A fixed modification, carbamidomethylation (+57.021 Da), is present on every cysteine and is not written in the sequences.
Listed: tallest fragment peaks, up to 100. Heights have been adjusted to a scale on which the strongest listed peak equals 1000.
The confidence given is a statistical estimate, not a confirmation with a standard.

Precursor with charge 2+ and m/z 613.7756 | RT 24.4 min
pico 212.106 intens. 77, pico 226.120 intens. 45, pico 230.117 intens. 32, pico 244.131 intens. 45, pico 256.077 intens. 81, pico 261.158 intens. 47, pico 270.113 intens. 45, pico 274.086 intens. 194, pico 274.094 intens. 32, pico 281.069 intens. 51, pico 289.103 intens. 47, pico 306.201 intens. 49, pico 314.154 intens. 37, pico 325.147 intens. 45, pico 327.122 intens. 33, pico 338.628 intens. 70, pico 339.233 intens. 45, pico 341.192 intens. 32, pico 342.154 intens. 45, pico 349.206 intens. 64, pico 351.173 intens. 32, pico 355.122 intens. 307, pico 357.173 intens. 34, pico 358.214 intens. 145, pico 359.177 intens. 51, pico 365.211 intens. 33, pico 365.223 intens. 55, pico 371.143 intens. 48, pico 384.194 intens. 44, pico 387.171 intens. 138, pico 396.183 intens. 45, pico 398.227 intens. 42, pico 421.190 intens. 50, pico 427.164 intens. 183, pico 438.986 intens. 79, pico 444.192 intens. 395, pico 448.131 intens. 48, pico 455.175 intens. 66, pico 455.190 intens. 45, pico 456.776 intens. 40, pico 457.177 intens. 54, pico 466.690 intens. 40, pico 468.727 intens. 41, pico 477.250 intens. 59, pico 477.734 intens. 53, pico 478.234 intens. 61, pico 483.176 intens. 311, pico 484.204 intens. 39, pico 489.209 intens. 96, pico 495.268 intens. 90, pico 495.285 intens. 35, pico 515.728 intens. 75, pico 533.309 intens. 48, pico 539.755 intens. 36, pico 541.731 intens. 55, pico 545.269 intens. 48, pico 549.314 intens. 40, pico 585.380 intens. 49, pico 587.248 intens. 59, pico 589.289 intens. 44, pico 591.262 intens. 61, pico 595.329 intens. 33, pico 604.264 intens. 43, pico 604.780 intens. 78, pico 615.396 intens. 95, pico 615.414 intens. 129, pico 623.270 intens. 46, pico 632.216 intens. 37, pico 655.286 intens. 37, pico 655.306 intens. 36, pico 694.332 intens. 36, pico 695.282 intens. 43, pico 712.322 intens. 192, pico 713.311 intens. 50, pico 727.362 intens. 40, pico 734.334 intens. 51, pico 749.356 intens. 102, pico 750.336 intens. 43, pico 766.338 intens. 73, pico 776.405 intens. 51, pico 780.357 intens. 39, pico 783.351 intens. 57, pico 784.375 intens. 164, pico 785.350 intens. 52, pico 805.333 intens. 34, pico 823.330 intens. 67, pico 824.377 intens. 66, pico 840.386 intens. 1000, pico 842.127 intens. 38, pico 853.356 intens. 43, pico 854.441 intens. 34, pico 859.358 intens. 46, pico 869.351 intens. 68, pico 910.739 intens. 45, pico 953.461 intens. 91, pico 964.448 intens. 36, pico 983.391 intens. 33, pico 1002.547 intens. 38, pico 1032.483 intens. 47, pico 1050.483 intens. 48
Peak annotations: int PN at 212.106, y2-NH3 at 244.131, b2-H2O at 256.077, y2 at 261.158, b2 at 274.086, int GCH at 355.122, y3 at 358.214, a3 at 359.177, b3 at 387.171, b4-NH3 at 427.164, b4 at 444.192, y9-NH3++ at 468.727, y4-NH3 at 478.234, y4 at 495.268, p-H2O++ at 604.780, y5 at 655.306, y6-NH3 at 695.282, y6 at 712.322, y7-NH3 at 766.338, y7 at 783.351, y8 at 840.386, b8 at 869.351, y9 at 953.461, y10-NH3 at 1050.483
Ranking:
  (+27.99)-MNIGAGCHPNK [0.90]
Modified residues: formylation on the N-terminus
Precursor mass error: +2.8 ppm
Cleavages seen: 8 of 10
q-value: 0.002
Precursor neutral mass: 1225.537 Da
Order taken from the database: M1-N2, N10-K11

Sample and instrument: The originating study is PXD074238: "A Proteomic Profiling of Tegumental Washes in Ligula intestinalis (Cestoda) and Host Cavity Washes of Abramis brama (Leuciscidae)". Sample conditions: extract: PBS wash with protease inhibitors. Proteins were proteolysed with trypsin. The experiment used timsTOF Pro as its mass spectrometer.